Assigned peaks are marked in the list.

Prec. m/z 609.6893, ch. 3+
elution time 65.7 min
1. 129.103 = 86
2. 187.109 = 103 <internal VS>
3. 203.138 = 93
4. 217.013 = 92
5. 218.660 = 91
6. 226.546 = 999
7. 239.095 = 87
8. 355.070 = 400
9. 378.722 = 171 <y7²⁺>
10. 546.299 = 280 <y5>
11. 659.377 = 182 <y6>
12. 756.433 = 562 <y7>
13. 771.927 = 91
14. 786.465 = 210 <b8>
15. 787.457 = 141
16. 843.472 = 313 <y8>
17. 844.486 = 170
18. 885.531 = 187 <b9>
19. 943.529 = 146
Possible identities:
  KVVITGMGVVSPLGNSIR, good, 90%
Mods: none
Chemical formula: C80H143N23O23S
Monoisotopic mass: 1826.0448 Da
Error: +0.7 ppm
Intensity explained: 46%
Backbone bonds with an ion: 6 of 17
From protein: 3-oxoacyl-[acyl-carrier-protein] synthase 2 (SAMN02745226_00606, A0A1M7S6Z7)
Protein positions: 3-20

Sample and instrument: Derived from Fervidobacterium gondwanense DSM 13020. The study asks which enzymes thermophilic Fervidobacterium strains use to degrade feather keratin, comparing cells grown on chicken feather or glucose as sole carbon source. This dataset covers the non-keratinolytic strain F. gondwanense DSM 13020, used as a negative control, with both cellular proteome and exoproteome analysed by label-free shotgun proteomics. Sample conditions: strain: DSM 13020; genome: CP126501. The protease used was trypsin. These spectra were measured on Orbitrap Exploris 480.